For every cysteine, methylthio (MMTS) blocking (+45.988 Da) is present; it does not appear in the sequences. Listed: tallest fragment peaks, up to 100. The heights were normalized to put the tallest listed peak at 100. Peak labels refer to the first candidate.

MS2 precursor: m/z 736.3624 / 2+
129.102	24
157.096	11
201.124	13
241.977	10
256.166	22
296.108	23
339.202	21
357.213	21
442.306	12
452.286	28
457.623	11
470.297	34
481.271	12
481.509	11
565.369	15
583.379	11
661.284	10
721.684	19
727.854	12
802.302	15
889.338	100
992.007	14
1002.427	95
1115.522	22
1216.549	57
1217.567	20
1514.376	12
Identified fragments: 296.11: y2 +CK, 802.30: y6, 889.34: y7 +S, 1002.43: y8 +L, 1115.52: y9 +L, 1216.55: y10 +T, 157.10: b2 +GV, 256.17: b3 +V, 357.21: b4 +T, 470.30: b5 +L, 583.38: b6 +L, 339.20: b4-H2O, 452.29: b5-H2O, 565.37: b6-H2O, 129.10: a2, 727.85: p-NH3++, 201.12: int(VT)
Proposed peptide: GVVTLLSDYEVCK (0.99)
Modified residues: only the fixed ones | Precursor error: +0.3 ppm | Intensity explained: 80% | Cleavages seen: 7 of 12 | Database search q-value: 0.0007 | Protein match: mRNA turnover protein 4 homolog (MRTO4, Q9UKD2) | Species: Homo sapiens | Observed mass: 1470.710 Da

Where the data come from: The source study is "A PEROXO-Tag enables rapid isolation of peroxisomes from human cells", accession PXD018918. organism=Homo sapiens. Recorded for this sample: strain: HEK293T; material: whole-cell lysate; extract: none (whole-cell digest); pool: Control-PEROXO and HA-PEROXO cells combined, high pH fractionated. The digest was prepared with trypsin. The mass spectrometer used for acquisition was Q Exactive HF-X.